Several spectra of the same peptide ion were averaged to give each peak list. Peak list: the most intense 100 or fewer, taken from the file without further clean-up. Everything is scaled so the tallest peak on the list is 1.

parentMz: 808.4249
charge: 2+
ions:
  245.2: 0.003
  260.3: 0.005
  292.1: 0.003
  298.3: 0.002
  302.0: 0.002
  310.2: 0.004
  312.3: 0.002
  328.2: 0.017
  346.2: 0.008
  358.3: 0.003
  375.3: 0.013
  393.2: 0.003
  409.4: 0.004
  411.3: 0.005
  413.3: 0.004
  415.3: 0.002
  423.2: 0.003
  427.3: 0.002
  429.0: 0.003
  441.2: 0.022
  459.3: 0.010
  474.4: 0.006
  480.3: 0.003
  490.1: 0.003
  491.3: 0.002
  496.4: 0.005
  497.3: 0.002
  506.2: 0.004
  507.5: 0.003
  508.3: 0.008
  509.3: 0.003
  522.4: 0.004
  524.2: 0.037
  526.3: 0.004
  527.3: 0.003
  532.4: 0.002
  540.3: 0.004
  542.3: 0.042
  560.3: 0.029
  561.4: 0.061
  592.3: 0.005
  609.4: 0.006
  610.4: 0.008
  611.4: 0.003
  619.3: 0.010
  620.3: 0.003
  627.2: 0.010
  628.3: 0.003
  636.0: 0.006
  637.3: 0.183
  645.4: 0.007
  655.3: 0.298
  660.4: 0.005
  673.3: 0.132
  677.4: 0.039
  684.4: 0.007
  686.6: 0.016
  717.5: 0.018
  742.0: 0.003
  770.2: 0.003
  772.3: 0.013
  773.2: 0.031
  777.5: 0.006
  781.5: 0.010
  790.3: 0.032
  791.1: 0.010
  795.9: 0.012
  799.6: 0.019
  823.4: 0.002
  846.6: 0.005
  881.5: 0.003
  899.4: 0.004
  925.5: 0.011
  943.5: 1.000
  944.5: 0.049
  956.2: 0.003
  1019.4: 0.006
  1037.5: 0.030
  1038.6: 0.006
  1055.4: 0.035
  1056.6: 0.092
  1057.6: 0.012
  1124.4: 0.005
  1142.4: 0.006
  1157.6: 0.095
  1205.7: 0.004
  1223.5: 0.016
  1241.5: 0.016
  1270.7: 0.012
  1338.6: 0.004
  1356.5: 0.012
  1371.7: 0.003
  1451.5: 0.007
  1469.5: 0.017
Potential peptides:
1. DETLTIPEGVSVDIK (0.99)
Theoretical neutral mass: 1614.8352 Da
Explained intensity: 72%
Organism: Schizosaccharomyces pombe
Ions assigned:
mz,ion
561.4,y5
943.5,y9
1056.6,y10
1157.6,y11
560.3,b5
673.3,b6
1055.4,b10
677.4,y13-H2O^2
441.2,b4-H2O
542.3,b5-H2O
655.3,b6-H2O
1037.5,b10-H2O
944.5,y9 iso1
1057.6,y10 iso1

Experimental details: Taxon: Schizosaccharomyces pombe. Fragmentation by CID. The fragment scans are low resolution (about ±0.5 m/z).